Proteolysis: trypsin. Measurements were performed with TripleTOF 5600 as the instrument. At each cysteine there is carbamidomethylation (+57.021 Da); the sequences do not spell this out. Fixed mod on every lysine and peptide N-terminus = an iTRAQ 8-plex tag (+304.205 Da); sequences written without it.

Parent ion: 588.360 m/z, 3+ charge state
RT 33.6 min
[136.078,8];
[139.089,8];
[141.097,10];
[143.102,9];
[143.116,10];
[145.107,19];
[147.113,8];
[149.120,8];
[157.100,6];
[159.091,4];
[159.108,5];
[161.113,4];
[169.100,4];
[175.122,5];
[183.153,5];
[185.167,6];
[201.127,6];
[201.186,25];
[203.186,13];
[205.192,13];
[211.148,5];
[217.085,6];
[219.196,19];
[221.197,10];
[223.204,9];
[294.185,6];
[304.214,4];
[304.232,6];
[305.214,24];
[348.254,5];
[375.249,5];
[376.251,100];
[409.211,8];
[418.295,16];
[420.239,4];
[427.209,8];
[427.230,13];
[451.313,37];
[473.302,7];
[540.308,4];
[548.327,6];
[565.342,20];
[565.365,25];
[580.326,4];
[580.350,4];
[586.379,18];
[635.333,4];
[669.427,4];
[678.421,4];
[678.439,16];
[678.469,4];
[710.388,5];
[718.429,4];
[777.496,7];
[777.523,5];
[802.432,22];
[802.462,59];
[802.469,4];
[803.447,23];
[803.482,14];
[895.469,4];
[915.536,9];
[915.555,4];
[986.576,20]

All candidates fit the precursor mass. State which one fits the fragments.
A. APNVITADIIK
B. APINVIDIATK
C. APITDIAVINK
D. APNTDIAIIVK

The answer is C. The matched b and y ions number 3 for A, 4 for B, 10 for C and 3 for D.

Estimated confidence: 99%
Peak identities: whole tag (305.214); a1 (348.254); b1 (376.251); y1 (451.313); b2 (473.302); y2-17 (548.327); y2 (565.365); y8-18^2 (580.350); b3 (586.379); b4-18 (669.427); y3 (678.439); y4 (777.523); b5 (802.462); b6 (915.536); b7 (986.576)